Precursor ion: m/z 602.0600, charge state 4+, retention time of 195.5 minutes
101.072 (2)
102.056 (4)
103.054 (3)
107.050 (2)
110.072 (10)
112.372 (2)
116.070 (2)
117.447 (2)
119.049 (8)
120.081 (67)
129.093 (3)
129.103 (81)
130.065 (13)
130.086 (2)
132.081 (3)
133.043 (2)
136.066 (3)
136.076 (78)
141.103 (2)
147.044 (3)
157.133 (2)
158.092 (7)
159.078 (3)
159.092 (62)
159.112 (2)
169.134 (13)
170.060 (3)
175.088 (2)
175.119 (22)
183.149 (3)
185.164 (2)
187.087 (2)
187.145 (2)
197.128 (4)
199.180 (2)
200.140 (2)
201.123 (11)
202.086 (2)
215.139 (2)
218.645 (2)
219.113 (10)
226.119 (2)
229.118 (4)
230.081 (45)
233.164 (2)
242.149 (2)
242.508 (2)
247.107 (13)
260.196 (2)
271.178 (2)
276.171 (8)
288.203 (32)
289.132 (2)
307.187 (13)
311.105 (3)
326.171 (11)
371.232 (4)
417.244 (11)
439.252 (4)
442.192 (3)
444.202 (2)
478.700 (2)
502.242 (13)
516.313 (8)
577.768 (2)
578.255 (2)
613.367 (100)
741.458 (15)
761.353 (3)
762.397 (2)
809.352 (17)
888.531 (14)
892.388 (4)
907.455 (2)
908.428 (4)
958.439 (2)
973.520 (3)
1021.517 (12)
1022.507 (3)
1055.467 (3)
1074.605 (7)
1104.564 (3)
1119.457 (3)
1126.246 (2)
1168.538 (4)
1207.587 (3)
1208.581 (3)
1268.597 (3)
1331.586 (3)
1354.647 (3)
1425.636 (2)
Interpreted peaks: [(102.056, "imm(E)"), (120.081, "imm(F)"), (136.076, "imm(Y)"), (158.092, "y_1-NH3"), (159.092, "imm(W)"), (169.134, "int PV-CO"), (175.119, "y_1"), (197.128, "int PV"), (201.123, "int VE-CO"), (229.118, "int VE"), (247.107, "b_2-CH4SO"), (271.178, "y_2-NH3"), (276.171, "int FK"), (288.203, "y_2"), (307.187, "y_5++"), (311.105, "b_2"), (326.171, "int PVE"), (371.232, "y_6++"), (417.244, "y_3"), (439.252, "int PVEL"), (516.313, "y_4"), (613.367, "y_5"), (741.458, "y_6"), (888.531, "y_7"), (1074.605, "y_8"), (1119.457, "b_8"), (1331.586, "b_10")]
Peptide matches: {"YM[+15.9949]FFNREDVLWFKPVELR": "confident, 99%"}
Mods: oxidation on M2
Chemical formula: C115H165N27O28S
Theoretical neutral mass: 2404.2038 Da
Bond coverage: 10 of 17
Protein: Pre-rRNA-processing protein TSR1 homolog (TSR1, Q2NL82)
Taxon: Homo sapiens
Precursor neutral mass: 2404.211 Da
Stretches of unproven order: Y1-M2, F3-D8, V9-L10

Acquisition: The biological material was derived from Homo sapiens. Enzymatic digestion was performed using trypsin. Peptide fragmentation: HCD.